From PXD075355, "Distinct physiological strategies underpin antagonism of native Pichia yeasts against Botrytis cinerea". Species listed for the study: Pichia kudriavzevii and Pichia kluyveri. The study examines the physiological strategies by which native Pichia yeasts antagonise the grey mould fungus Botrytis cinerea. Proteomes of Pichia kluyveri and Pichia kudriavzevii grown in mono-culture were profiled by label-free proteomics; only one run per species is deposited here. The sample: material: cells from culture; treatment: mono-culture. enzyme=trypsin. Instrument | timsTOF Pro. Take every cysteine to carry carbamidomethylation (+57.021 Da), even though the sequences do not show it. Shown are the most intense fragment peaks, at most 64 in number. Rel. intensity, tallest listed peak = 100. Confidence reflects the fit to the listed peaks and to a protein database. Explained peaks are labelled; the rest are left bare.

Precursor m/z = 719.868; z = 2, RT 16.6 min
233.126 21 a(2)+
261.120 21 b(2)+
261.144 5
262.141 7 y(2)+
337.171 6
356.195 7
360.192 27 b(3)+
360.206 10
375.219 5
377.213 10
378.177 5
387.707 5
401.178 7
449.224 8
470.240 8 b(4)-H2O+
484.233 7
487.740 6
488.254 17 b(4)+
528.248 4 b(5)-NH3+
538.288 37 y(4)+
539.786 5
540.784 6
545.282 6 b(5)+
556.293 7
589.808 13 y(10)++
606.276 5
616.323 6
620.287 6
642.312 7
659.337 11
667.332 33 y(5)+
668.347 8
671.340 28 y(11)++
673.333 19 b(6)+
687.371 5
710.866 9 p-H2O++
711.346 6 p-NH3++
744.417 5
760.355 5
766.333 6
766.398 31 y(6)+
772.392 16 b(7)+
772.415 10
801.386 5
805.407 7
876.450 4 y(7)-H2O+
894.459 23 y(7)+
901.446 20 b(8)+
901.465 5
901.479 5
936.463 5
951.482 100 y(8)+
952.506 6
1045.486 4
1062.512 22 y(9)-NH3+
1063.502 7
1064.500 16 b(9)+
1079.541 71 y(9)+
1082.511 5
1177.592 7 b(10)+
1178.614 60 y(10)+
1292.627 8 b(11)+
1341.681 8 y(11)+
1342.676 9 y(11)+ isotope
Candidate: PYVQGQVEYLDK
Posterior probability: 99%
Mods: none | Theoretical neutral mass: 1437.7140 Da | Explained intensity: 75% | Backbone bonds with an ion: 11 of 11 | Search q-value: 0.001 | Precursor neutral mass: 1437.721 Da | Residues whose order the peaks leave open: none